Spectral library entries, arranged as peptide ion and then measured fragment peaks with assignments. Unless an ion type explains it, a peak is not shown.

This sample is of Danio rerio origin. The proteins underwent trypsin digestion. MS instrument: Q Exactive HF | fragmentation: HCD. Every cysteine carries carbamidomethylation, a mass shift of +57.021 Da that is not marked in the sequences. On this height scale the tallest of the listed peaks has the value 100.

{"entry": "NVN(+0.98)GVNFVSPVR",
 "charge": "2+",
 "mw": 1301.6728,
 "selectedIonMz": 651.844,
 "mz_array": [120.081, 175.119, 186.124, 197.093, 214.119, 272.125, 354.216, 361.188, 369.141, 371.241, 386.167, 441.247, 457.243, 458.273, 468.207, 485.234, 557.342, 594.827, 704.410, 801.425, 818.453, 917.523, 974.543, 1071.561, 1072.547, 1089.571],
 "intensity_array": [1, 5, 92, 1, 18, 3, 1, 1, 3, 9, 4, 2, 2, 21, 1, 1, 18, 3, 13, 3, 30, 8, 16, 3, 7, 100],
 "label": ["imm. F", "y1", "a2", "b2-NH3", "b2", "int. VN(+0.98)G", "y3-NH3", "int. VNF", "b4-NH3", "y3", "b4", "y4-NH3", "a5", "y4", "b5-NH3", "b5", "y5", "y11^2", "y6", "y7-NH3", "y7", "y8", "y9", "y10-H2O", "y10-NH3", "y10"]}
ID confidence: secure